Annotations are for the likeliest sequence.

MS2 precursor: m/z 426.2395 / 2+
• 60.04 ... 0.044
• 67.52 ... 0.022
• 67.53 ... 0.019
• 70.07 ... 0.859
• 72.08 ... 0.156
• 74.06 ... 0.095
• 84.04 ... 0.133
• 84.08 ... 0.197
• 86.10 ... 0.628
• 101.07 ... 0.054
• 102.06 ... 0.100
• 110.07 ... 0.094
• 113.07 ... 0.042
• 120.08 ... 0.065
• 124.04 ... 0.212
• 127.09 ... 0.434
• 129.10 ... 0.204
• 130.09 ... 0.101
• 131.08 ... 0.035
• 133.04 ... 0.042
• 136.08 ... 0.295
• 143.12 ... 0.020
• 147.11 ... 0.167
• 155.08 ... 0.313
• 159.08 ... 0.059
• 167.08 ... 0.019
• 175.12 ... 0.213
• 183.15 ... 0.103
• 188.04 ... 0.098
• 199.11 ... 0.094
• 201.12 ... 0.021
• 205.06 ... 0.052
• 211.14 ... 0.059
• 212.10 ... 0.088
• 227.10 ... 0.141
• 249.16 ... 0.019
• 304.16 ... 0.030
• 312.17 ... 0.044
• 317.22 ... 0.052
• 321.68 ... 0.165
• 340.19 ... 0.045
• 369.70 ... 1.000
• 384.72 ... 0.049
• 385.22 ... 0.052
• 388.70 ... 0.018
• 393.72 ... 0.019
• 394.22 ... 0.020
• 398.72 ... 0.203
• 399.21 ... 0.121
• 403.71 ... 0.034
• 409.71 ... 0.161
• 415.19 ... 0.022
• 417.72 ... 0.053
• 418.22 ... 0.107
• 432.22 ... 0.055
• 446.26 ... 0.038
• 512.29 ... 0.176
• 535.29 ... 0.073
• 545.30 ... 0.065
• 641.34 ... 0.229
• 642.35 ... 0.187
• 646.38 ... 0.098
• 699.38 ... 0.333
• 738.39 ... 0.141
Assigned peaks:
y1 +R: 175.12
y3 +SH: 399.21
y4 +I: 512.29
y5 +E: 641.34
y6 +P: 738.39
y6^2: 369.70
b2 +LP: 211.14
b3 +E: 340.19
y5-18^2: 312.17
a2: 183.15
int. PE-28: 199.11
int. IS: 201.12
int. PE: 227.10
immonium S: 60.04
immonium P: 70.07
immonium E-18: 84.04
immonium L/I: 86.10
immonium E: 102.06
immonium H: 110.07
Putative peptide: LPEISHR
Chance of being right: 98%
Other possibilities: none in contention
Molecular formula: C37H62N12O11
Precursor mass error: -1.9 ppm
Intensity explained: 48%
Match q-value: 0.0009
Protein's organism: Homo sapiens
Precursor neutral mass: 850.464 Da
Order taken from the database: S5-H6

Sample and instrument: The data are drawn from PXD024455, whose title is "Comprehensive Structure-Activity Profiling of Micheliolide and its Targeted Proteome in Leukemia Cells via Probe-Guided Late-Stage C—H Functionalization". Sample origin: Homo sapiens. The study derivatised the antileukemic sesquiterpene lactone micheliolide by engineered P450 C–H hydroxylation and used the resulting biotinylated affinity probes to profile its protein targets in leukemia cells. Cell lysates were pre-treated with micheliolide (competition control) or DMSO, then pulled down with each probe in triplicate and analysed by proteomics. Conditions of this sample: strain: M9-ENL1; material: cell lysate; extract: neutravidin pull-down with biotinylated micheliolide probe. The protein sample was treated with trypsin for digestion. The spectra come from Q Exactive Plus, and fragmentation was by HCD.